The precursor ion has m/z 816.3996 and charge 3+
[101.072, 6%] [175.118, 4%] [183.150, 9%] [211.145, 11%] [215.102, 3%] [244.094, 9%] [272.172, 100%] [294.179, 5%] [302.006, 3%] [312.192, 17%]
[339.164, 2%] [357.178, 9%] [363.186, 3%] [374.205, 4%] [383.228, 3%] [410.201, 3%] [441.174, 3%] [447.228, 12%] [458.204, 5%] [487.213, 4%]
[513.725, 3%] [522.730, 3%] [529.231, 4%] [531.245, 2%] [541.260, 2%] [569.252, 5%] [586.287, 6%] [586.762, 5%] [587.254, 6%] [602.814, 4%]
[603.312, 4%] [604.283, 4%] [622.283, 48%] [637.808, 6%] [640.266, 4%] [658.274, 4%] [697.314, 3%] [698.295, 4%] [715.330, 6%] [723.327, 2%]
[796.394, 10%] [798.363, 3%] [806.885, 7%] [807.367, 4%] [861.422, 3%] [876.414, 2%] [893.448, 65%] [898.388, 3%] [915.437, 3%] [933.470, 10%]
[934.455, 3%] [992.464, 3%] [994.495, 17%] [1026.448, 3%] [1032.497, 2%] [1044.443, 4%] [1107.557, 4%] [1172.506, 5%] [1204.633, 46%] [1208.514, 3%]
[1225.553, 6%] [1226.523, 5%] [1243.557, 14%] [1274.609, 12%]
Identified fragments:
101.072: immonium Q
175.118: y1
183.150: internal-PL-CO
211.145: internal-PL
215.102: b2
244.094: internal-EGG
272.172: y2
294.179: internal-PLT-H2O
312.192: internal-PLT
339.164: internal-NLE-H2O
357.178: internal-NLE
383.228: internal-APLT
410.201: internal-TPPN
447.228: y8^2
569.252: b6-NH3
586.287: b6
602.814: y11^2
603.312: y11^2 iso1
622.283: internal-PPNTPD
697.314: b7-H2O
698.295: b7-NH3
715.330: b7
796.394: y7
876.414: y8-NH3
893.448: y8
898.388: b10-H2O
994.495: y9
1026.448: b11-H2O
1172.506: b12
1204.633: y11
1225.553: b13-H2O
1226.523: b13-NH3
1243.557: b13
Candidates, best first:
  VDGSNLEGGSQQAPLTPPNTPDPR	90%
Molecular formula: C102H163N31O39 | Monoisotopic mass: 2446.1724 Da | Error: +1.8 ppm | Backbone bonds with an ion: 10 of 23 | From protein: Myozenin-2 (MYOZ2, Q9NPC6) | Residues: 92-115 | Measured neutral mass: 2446.177 Da | Stretches of unproven order: V1-D2, G3-L6, G8-Q12, P14-L15, P18-D22

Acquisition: The specimen is from Homo sapiens. Enzymatic digestion was performed using trypsin. How were the ions fragmented? By HCD.